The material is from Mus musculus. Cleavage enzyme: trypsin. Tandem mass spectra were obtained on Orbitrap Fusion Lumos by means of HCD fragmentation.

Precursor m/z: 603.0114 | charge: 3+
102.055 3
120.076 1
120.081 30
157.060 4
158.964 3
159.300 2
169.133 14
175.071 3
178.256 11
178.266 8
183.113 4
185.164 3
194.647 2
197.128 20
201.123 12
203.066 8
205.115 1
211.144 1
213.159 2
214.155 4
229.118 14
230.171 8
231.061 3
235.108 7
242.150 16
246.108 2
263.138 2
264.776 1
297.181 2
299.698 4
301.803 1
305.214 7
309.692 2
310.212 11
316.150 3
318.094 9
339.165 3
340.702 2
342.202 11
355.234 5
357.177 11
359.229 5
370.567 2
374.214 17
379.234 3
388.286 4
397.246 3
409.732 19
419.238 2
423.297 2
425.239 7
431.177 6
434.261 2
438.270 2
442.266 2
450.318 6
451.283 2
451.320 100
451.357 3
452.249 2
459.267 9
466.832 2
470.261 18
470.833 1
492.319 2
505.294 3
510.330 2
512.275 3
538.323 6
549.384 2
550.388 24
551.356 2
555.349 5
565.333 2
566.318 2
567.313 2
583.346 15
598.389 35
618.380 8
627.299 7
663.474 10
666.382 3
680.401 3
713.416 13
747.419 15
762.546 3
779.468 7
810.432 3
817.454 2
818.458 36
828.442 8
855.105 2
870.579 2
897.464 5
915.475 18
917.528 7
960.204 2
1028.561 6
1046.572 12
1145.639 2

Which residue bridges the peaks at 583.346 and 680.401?
Observed difference: 97.055. Matching residue: proline (P). Residue mass: 97.053.

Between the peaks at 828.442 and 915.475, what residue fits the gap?
The spacing of 87.033 matches serine (S), whose residue mass is 87.032.

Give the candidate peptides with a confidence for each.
{"LDIQLPVISDDFK[+304.2071]": "99%"}

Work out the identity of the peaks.
451.320 (y1), 598.389 (y2), 120.081 (imm(F)), 197.128 (int. PV), 915.475 (y5), 470.261 (b4), 242.150 (int. IQ), 583.346 (b5), 229.118 (b2), 169.133 (int. PV-CO), 713.416 (y3), 201.123 (a2), 357.177 (int. DIQ), 310.212 (int. LPV), 342.202 (b3), 318.094 (int. SDD), 203.066 (int. SD), 828.442 (y4), 779.468 (b7), 627.299 (int. PVISDD), 305.214 (whole tag), 431.177 (int. ISDD), 1028.561 (y6), 355.234 (int. IQL), 555.349 (a5), 897.464 (y5-H2O), 299.698 (y2^2+), 214.155 (int. IQ-CO), 175.071 (int. SD-CO), 680.401 (b6), 185.164 (int. VI-CO), 316.150 (int. ISD), 397.246 (int. PVIS), 231.061 (int. DD), 810.432 (y4-H2O), 512.275 (int. PVISD), 452.249 (b4-H2O), 213.159 (int. VI), 566.318 (b5-NH3), 438.270 (int. QLPV), 442.266 (a4), 423.297 (int. LPVI), 565.333 (b5-H2O), 211.144 (int. LP)

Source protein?
Tripartite motif-containing protein 72 (Trim72, Q1XH17), residues 261 to 273.